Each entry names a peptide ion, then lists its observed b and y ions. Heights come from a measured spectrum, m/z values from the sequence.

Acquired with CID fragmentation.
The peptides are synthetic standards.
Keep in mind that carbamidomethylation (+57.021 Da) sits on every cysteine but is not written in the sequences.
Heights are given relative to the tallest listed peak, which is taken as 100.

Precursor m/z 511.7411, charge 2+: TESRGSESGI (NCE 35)
189.123 27 y2
231.098 38 b2
266.130 1 b5(2+)
276.155 15 y3
318.130 10 b3
374.167 11 b7(2+)
396.696 6 y8(2+)
405.198 9 y4
417.683 28 b8(2+)
446.194 60 b9(2+)
461.217 16 y9(2+)
474.231 28 b4
492.230 8 y5
549.251 19 y6
618.284 10 b6
705.353 9 y7
747.327 59 b7
792.385 100 y8
834.359 59 b8
891.380 33 b9
921.427 3 y9

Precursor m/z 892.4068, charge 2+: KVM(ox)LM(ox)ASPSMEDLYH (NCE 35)
319.140 19 y2
375.206 3 b3
397.201 1 b7(2+)
432.224 18 y3
488.290 9 b4
489.243 8 b9(2+)
496.213 3 y8(2+)
547.251 15 y4
554.764 4 b10(2+)
575.248 5 y10(2+)
619.285 5 b11(2+)
635.326 13 b5
676.294 20 y5
705.307 8 y12(2+)
706.363 15 b6
733.340 19 b13(2+)
778.825 10 y13(2+)
793.395 57 b7
807.334 13 y6
814.872 37 b14(2+)
828.359 87 y14(2+)
894.366 3 y7
977.479 7 b9
991.419 90 y8
1078.451 40 y9
1108.520 26 b10
1149.488 35 y10
1237.562 16 b11
1296.524 22 y11
1352.589 27 b12
1409.608 15 y12
1465.674 39 b13
1556.643 3 y13
1628.737 100 b14
1655.711 5 y14

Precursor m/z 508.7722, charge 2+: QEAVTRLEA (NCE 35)
219.098 4 y2
258.108 10 b2
295.169 1 y5(2+)
329.146 7 b3
332.182 10 y3
343.185 2 b6(2+)
380.222 3 y7(2+)
428.214 10 b4
444.743 4 y8(2+)
464.248 67 b8(2+)
488.283 24 y4
529.262 2 b5
589.330 100 y5
685.363 4 b6
688.399 14 y6
759.436 24 y7
798.447 6 b7
888.479 1 y8
927.489 1 b8

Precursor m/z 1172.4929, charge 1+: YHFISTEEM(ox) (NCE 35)
424.138 1 y3
448.198 43 b3
525.186 3 y4
561.282 32 b4
612.218 6 y5
648.314 14 b5
725.302 9 y6
749.362 16 b6
872.371 22 y7
878.404 54 b7
1007.447 100 b8
1009.430 6 y8